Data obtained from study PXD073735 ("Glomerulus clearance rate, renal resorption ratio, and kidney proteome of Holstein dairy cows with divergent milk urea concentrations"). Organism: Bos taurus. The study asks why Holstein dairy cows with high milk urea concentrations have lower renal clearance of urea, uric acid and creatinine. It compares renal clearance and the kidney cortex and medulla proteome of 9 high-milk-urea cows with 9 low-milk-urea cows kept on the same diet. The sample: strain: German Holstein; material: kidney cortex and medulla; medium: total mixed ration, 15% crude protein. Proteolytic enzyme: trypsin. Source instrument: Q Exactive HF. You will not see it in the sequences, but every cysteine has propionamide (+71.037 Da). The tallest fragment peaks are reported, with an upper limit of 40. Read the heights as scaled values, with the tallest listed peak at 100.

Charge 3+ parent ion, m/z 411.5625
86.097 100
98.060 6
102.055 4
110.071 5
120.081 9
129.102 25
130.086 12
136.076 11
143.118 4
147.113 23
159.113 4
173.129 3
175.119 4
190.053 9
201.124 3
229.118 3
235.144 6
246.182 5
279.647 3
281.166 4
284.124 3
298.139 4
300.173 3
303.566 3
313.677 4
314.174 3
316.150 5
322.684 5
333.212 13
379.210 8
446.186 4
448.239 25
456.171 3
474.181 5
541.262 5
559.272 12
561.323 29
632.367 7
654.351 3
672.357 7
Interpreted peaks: 147.113 y1, 246.182 y2, 333.212 y3, 448.239 y4, 561.323 y5, 281.166 y5++, 559.272 b5, 672.357 b6, 129.102 y1-H2O, 130.086 y1-NH3, 541.262 b5-H2O, 654.351 b6-H2O, 173.129 int(SI-CO), 201.124 int(SI), 229.118 int(ID), 298.139 int(DSI-H2O), 316.150 int(DSI), 446.186 int(KDDS), 86.097 imm. L/I
Peptide: IKDDSIIDSVK - secure
Mods: none; Molecular formula: C53H93N13O20; Monoisotopic mass: 1231.6660 Da; Precursor error: -0.3 ppm; Intensity explained: 73%; Bond coverage: 6 of 10; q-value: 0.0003; Protein match: PDZ domain-containing protein GIPC2 (GIPC2, Q1JQD4); Protein positions: 144-154; Taxon: Bos taurus; Neutral mass: 1231.666 Da; Order taken from the database: I1-S5